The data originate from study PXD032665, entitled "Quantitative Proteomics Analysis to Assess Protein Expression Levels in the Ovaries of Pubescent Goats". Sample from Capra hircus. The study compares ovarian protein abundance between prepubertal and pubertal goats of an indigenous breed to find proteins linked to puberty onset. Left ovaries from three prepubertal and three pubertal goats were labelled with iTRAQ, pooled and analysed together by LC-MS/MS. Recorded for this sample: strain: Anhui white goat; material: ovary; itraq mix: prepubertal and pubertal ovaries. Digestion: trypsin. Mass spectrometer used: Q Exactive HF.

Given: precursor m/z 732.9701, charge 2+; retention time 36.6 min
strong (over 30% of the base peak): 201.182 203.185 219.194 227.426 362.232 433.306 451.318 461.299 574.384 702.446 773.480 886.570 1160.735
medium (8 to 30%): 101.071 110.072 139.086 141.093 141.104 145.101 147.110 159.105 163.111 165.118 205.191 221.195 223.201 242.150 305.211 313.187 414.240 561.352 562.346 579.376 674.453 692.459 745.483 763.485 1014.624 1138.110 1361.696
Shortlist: {"[iTRAQ8plex]-GVIQAIQK[iTRAQ8plex]": "secure"}
Modifications: an iTRAQ 8-plex tag on the N-terminus and an iTRAQ 8-plex tag on K8; Monoisotopic mass: 1463.9285 Da; Error: -2.0 ppm; Protein match: Reticulon (RTN4, A0A452DU29); Location: 1061-1068; Organism: Capra hircus; Measured neutral mass: 1463.926 Da; Order not shown by the fragments: none
Ion assignments: 101.07 -> imm. Q, 242.15 -> int IQ, 305.21 -> tag ion, 313.19 -> int IQA, 362.23 -> b1, 433.31 -> a2, 451.32 -> y1, 461.30 -> b2, 562.35 -> y2-17, 574.38 -> b3, 579.38 -> y2, 674.45 -> y3-18, 692.46 -> y3, 702.45 -> b4, 745.48 -> y4-18, 773.48 -> b5, 886.57 -> b6, 1014.62 -> b7